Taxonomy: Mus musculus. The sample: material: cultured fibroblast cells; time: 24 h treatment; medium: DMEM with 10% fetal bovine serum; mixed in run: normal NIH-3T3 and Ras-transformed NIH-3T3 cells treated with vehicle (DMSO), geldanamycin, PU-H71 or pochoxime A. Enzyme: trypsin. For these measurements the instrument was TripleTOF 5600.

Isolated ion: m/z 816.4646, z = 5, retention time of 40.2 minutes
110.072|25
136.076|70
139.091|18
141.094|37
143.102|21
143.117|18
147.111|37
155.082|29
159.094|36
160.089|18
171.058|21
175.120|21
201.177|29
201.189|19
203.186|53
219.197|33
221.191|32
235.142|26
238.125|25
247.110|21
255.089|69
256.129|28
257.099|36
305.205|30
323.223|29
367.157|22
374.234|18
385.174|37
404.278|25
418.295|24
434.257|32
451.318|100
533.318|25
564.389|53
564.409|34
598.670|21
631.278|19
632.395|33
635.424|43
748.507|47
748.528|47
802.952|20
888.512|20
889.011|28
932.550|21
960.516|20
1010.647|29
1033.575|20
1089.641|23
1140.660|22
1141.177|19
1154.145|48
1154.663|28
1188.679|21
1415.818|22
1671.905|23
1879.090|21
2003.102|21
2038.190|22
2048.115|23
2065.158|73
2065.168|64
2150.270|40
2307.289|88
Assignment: [iTRAQ8plex]-EVVPRPRPGVTEATITGLEPGTEYTIYVIALK[iTRAQ8plex]
Assignment confidence: probable
Modifications: an iTRAQ 8-plex tag on the N-terminus and an iTRAQ 8-plex tag on K32; Elemental formula: C172[13C]14H305N45[15N]2O54; Explained intensity: 37%; Cleavages seen: 11 of 31; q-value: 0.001; Taxon: Mus musculus; Neutral mass: 4077.287 Da; Residues the ladder does not order: P4-T14, I15-G17, P20-I26, Y27-V28, I29-A30
Ions assigned:
136.076 immonium Y
256.129 internal PGT
385.174 internal EPGT
434.257 b(1)
451.318 y(1)
533.318 b(2)
564.409 y(2)
598.670 b(14)(3+)
632.395 b(3)
748.528 y(4)
802.952 b(12)-17(2+)
888.512 b(14)-18(2+)
889.011 b(14)-17(2+)
1010.647 y(6)
1089.641 b(18)(2+)
1154.145 b(19)(2+)
2048.115 b(17)-17
2065.168 b(17)
2307.289 b(19)